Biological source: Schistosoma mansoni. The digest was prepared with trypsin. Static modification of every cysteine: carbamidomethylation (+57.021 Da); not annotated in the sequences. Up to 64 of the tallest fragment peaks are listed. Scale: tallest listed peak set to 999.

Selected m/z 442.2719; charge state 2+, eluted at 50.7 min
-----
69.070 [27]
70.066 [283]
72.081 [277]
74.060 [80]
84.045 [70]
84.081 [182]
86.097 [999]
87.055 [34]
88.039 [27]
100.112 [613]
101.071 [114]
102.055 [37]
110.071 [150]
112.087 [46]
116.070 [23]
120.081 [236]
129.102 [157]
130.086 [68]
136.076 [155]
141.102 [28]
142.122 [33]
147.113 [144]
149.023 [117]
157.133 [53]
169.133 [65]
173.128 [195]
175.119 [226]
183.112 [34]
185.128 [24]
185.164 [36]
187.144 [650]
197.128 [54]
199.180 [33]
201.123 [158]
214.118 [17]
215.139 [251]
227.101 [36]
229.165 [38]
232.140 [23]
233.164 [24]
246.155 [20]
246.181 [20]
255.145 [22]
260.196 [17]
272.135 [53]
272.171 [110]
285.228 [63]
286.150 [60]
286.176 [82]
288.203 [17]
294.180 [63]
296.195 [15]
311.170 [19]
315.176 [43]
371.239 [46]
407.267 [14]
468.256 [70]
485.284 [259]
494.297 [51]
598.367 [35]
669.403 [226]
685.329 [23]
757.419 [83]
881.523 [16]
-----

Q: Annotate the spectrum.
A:
y1 175.119
y4 485.284
y5 598.367
y6 669.403
b2 215.139
b3 286.176
y2-17 272.135
y4-17 468.256
b2-18 197.128
a1 74.060
a2 187.144
int. IA-28 157.133
int. IA 185.128
int. VN 214.118
int. PVN 311.170
immonium P 70.066
immonium V 72.081
immonium L/I 86.097
immonium N 87.055
immonium R-17 112.087

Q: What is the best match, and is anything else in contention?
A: TIAIPVNR, probability 0.99

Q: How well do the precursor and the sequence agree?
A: Calculated m/z: 442.2716; error: +0.6 ppm.

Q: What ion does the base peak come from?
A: m/z 86.097 = immonium L/I; the immonium ion of leucine or isoleucine.

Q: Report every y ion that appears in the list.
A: y1, y4, y5 and y6.

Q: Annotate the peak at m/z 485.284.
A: m/z 485.284 is labelled y4, which refers to the last 4 residues (PVNR), charge 1+.